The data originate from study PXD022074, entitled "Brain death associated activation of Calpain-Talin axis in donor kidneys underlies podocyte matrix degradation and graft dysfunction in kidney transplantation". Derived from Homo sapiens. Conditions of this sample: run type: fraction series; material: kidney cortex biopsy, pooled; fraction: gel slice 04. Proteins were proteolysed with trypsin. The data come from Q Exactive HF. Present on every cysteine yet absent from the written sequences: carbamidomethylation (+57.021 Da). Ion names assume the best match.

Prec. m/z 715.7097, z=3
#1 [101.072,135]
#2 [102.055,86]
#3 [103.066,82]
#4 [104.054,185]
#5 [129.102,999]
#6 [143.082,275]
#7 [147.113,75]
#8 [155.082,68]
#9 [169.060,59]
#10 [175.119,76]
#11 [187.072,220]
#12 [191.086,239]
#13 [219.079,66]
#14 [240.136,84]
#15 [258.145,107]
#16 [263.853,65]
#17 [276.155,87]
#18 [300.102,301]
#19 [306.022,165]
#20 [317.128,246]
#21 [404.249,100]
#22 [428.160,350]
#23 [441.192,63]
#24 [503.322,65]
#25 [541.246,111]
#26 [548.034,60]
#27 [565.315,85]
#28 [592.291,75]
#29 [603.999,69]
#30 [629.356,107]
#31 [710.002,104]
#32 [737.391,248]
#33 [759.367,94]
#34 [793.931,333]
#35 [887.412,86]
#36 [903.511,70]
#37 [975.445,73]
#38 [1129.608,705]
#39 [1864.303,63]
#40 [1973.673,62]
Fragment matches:
101.07	imm(Q)
102.06	a1
104.05	imm(M)
129.10	y1-H2O
147.11	y1
169.06	b2-H2O
187.07	b2
258.15	y2-H2O
276.16	y2
300.10	b3-H2O
317.13	internal GMQ
404.25	y3
428.16	b4-H2O
503.32	y4
541.25	b5-H2O
565.32	y10²⁺
629.36	y11²⁺
737.39	y13²⁺
759.37	b7
793.93	y14²⁺
903.51	y8
1129.61	y10
Candidates, best first:
1) EGMQLISEKPETEAVVKEK, near certain, 99%
Monoisotopic mass: 2144.1035 Da
Precursor mass error: +1.8 ppm
Intensity explained: 73%
Bonds covered: 11 of 18
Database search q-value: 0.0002
Protein match: Spectrin beta chain, non-erythrocytic 1 (SPTBN1, Q01082)
Protein positions: 1336-1354
Species: Homo sapiens
Observed mass: 2144.107 Da
Residues whose order the peaks leave open: E1-G2, M3-L5, P10-E11, T12-V15